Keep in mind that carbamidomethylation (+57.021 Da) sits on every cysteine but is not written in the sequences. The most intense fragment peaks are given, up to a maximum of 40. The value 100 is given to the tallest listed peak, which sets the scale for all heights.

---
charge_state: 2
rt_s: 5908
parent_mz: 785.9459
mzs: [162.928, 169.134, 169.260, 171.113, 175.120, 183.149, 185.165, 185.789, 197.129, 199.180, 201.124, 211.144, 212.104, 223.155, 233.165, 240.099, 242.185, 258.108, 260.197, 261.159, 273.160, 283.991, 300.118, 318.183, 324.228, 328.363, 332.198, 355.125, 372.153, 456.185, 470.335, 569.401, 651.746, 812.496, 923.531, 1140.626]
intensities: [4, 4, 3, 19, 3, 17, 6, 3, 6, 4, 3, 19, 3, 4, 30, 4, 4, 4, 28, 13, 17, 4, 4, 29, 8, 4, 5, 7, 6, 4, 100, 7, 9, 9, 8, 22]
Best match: AVFLAEQENVPILK (99%)
Share of listed intensity explained: 79%
Bonds covered: 7 of 13
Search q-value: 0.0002
Observed mass: 1569.877 Da
Annotation: int(VP-CO) 169.134 | b(2) 171.113 | int(PI-CO) 183.149 | int(VP) 197.129 | int(PI) 211.144 | int(FL-CO) 233.165 | int(EQ-H2O) 240.099 | y(2)-H2O 242.185 | int(EQ) 258.108 | y(2) 260.197 | int(FL) 261.159 | b(3) 318.183 | int(PIL) 324.228 | int(FLA) 332.198 | int(QEN) 372.153 | y(4) 470.335 | y(5) 569.401 | y(7) 812.496 | y(10) 1140.626

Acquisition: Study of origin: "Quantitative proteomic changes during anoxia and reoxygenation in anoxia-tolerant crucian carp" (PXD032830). Conditions of this sample: organism: Carassius carassius. Proteolysis: trypsin. Source instrument: Q Exactive.